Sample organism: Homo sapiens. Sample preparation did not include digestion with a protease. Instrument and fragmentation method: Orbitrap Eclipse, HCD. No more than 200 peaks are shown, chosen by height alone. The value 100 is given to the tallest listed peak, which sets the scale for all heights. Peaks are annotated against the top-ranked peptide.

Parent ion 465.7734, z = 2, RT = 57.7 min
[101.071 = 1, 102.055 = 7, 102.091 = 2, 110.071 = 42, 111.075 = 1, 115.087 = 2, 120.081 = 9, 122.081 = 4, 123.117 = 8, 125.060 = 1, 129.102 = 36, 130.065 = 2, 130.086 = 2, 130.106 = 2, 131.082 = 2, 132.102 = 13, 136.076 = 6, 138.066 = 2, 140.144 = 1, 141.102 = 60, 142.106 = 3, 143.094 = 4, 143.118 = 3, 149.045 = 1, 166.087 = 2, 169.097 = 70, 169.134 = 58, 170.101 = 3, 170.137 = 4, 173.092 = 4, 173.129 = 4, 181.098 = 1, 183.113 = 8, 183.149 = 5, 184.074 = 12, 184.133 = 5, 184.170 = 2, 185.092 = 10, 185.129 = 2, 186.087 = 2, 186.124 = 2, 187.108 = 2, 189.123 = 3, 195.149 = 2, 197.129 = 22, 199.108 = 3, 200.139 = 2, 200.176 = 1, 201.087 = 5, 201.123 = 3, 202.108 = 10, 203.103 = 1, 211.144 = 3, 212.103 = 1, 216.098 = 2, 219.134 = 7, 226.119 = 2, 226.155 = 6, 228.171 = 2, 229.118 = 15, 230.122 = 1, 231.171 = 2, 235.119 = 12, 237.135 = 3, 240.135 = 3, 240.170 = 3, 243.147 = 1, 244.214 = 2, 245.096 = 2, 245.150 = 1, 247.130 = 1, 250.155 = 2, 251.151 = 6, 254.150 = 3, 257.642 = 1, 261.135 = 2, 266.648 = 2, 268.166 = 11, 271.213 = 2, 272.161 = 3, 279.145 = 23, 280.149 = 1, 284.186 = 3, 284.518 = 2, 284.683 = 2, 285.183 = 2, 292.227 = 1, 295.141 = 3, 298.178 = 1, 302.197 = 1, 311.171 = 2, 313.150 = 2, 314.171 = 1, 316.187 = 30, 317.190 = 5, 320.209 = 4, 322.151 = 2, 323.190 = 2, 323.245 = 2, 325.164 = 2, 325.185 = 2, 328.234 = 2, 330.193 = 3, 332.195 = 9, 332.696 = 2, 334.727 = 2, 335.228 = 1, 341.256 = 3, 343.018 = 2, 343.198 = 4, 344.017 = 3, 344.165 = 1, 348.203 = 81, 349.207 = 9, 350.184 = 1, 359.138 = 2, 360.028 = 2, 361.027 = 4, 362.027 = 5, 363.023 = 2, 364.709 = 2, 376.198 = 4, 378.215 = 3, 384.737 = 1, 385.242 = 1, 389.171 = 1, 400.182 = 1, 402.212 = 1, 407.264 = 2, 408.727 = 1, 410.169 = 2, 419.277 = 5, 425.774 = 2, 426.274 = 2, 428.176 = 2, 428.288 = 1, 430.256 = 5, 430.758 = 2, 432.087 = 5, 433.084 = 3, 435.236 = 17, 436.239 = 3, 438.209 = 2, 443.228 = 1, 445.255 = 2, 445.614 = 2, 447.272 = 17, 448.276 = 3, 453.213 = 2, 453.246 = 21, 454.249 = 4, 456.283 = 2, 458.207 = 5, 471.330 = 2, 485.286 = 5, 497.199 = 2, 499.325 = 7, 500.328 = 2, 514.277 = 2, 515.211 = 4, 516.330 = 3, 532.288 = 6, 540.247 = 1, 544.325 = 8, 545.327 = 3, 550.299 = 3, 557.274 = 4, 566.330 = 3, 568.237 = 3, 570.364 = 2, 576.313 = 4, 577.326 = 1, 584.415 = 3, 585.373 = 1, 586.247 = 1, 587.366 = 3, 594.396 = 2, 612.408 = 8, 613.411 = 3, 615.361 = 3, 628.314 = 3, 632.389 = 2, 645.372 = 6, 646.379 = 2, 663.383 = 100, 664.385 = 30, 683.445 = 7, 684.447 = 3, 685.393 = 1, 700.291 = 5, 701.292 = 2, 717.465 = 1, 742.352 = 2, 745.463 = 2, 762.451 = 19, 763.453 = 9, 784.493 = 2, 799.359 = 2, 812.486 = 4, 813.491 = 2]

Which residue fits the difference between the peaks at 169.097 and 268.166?
Taking the difference yields 99.069, in agreement with valine (V), residue mass 99.068.

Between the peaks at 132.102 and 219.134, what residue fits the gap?
They sit 87.032 apart, and that matches serine (S) (residue mass 87.032).

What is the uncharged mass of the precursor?
929.532 Da, i.e. (m/z − 1.00728) × 2.

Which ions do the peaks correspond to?
132.102 y1+ | 219.134 y2+ | 316.187 y3+ | 453.246 y4+ | 566.330 y5+ | 663.383 y6+ | 332.195 y6++ | 762.451 y7+ | 430.256 y8++ | 169.097 b2+ | 268.166 b3+ | 615.361 b6+ | 201.123 y2-H2O+ | 298.178 y3-H2O+ | 435.236 y4-H2O+ | 645.372 y6-H2O+ | 323.190 y6-H2O++ | 250.155 b3-H2O+ | 141.102 a2+ | 240.170 a3+ | 587.366 a6+ | 169.134 internal-PV-CO | 183.149 internal-PI-CO | 185.092 internal-PS | 197.129 internal-PV | 211.144 internal-PI | 235.119 internal-HP | 251.151 internal-IH | 322.151 internal-HPS | 348.203 internal-PIH | 407.264 internal-PVPI | 445.255 internal-PIHP | 447.272 internal-VPIH | 532.288 internal-PIHPS | 544.325 internal-PVPIH | 110.071 imm H | 111.075 imm H iso1 | 142.106 a2+ iso1 | 170.101 b2+ iso1 | 170.137 internal-PV-CO iso1 | 317.190 y3+ iso1 | 332.696 y6++ iso1 | 349.207 internal-PIH iso1 | 430.758 y8++ iso1 | 436.239 y4-H2O+ iso1 | 448.276 internal-VPIH iso1 | 454.249 y4+ iso1 | 545.327 internal-PVPIH iso1 | 646.379 y6-H2O+ iso1 | 664.385 y6+ iso1 | 763.453 y7+ iso1

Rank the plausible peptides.
APVPIHPSL
Estimated confidence: 99%
Close rivals: none
Further peaks fit a co-eluting peptide: DPSQSANVL/2 at m/z 465.73, with 231.171 y2+ | 428.176 b4+ | 515.211 b5+ | 586.247 b6+ | 700.291 b7+ | 799.359 b8+